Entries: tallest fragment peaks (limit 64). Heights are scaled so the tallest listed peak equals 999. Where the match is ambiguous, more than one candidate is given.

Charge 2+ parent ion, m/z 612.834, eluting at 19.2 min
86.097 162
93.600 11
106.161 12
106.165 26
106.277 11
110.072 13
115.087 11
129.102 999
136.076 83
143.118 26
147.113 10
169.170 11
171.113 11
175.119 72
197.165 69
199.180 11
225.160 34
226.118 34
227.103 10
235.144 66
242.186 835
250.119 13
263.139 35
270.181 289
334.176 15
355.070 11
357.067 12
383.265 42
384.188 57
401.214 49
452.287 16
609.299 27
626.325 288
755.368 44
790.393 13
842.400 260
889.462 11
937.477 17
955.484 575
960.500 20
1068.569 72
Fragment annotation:
y1 175.119
y3 401.214
y5 626.325
y6 755.368
y7 842.400
y8 955.484
y9 1068.569
b2 270.181
b3 383.265
y3-NH3 384.188
y5-NH3 609.299
y8-H2O 937.477
b4-H2O 452.287
a1 129.102
a2 242.186
internal PQ 226.118
internal EP 227.103
imm(L/I) 86.097
Suggested sequence: [Carbamidomethyl]-VILSEPQPER
Estimated probability: 85%
Modified residues: carbamidomethylation on the N-terminus
Molecular formula: C53H89N15O18
Explained intensity: 88%
Backbone bonds with an ion: 7 of 9
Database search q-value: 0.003
Protein: L-threonine 3-dehydrogenase Tdh (tdh, L7VMY8)
Location: 243-252
Precursor neutral mass: 1223.653 Da

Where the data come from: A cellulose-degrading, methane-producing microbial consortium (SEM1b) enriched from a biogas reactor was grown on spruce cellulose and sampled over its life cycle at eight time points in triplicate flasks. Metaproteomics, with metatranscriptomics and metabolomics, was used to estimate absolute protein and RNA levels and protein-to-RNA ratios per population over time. Sample conditions: organism: SEM1b microbial consortium (Ruminiclostridium thermocellum, Coprothermobacter proteolyticus, Methanothermobacter thermautotrophicus and others); material: cells from culture; medium: spruce cellulose medium; time: 38 h. Digestion of the proteins employed trypsin. Instrument: Q Exactive (fragmentation by HCD).